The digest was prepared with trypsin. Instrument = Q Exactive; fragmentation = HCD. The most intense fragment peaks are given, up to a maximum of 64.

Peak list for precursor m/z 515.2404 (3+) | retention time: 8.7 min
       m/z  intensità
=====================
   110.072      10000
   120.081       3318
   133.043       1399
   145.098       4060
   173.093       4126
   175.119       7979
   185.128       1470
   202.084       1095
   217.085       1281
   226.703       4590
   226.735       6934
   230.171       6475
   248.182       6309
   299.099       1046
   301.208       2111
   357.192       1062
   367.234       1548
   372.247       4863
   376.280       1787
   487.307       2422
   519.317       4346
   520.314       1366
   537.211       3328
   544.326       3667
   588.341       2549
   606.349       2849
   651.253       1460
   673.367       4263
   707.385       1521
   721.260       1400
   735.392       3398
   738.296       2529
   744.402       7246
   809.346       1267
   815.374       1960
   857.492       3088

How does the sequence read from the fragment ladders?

The precursor is at m/z 515.2404, its charge is 3+, and its neutral mass is 1542.699 Da.

In the y series, reading runs from the C-terminus and begins at water plus a proton (19.018):
y1 175.119: +156.101 = R
y 537.211: +362.092 = a gap that this step does not resolve
y 651.253: +114.042 = N
y 738.296: +87.043 = S
Interval from the last y ion to the full peptide (MH+): 805.41 = a gap that this step does not resolve

b-ion ladder, read starting at the N-terminus, from a single proton (1.007):
b1 301.208: +300.201 = A with the terminal +229.16
b2 372.247: +71.039 = A
b3 519.317: +147.070 = F
b4 606.349: +87.032 = S
b5 735.392: +129.043 = E

Between the cleavages of b 735.392 and y 738.296, by the precursor mass: 71.03 = A

These steps get as far as [TMT6plex]-AAFSEASN<gap 362.092>R, leaving the gaps open.

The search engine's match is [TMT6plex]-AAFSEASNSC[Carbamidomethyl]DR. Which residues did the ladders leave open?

SC[Carbamidomethyl]D weighs 362.090, for the gap of 362.092.
Calculated mass 1542.694 Da; observed 1542.699 Da.

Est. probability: 0.90
Matched peaks:
y1: 175.119
y4: 537.211
y5: 651.253
y6: 738.296
b1: 301.208
b2: 372.247
b3: 519.317
b4: 606.349
b5: 735.392
y3-NH3^2: 217.085
y6-NH3: 721.260
b4-H2O: 588.341
immonium F: 120.081
immonium C(cam): 133.043
intact tag: 230.171
b3+i: 520.314